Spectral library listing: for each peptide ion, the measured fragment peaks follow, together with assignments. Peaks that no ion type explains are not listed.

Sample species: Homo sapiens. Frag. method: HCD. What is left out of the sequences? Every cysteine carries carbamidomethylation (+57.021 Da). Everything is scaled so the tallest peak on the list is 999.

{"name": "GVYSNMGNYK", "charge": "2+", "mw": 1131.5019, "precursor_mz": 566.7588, "mz_values": [129.103,136.076,84.082,813.357,976.419,481.240,147.113,726.324,157.097,130.087,223.108,612.284,251.103,310.175,87.056,365.149,424.222,709.304,795.354,320.162], "intensity_values": [999,820,354,215,153,134,127,124,118,88,77,70,65,51,45,30,30,30,25,23], "ion": ["a2","imm(Y)","imm(K-NH3)","y7","y8","y4","y1","y6","b2","y1-NH3","internal YS-CO","y5","internal YS","y2","imm(N)","internal YSN","y3","b7","y7-H2O","b3"]}
Confidence in the match: 99%

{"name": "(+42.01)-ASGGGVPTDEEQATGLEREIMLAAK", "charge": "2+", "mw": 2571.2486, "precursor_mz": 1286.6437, "mz_values": [372.151,1051.526,471.219,315.129,289.187,218.150,894.961,2102.058,114.055,147.113,1277.626,129.102,402.272,533.312,572.216,1230.678,700.273,354.140,1331.727,130.086,258.108,240.098,1060.569,1402.767,1129.561,185.127,1042.515,931.550], "intensity_values": [999,414,272,253,218,196,193,170,164,153,139,135,114,113,78,78,72,70,64,61,58,53,53,50,48,46,45,40], "ion": ["b5","y19(2+)","b6","b4","y3","y2","y16(2+)","y19","b1","y1","prec-H2O(2+)","y1-H2O","y4","y5","internal PTDEE","y11","internal PTDEEQ","b5-H2O","y12","y1-NH3","b3","b3-H2O","y9","y13","y21(2+)","internal LA","y19-H2O(2+)","y8"]}
Confidence in the match: 99%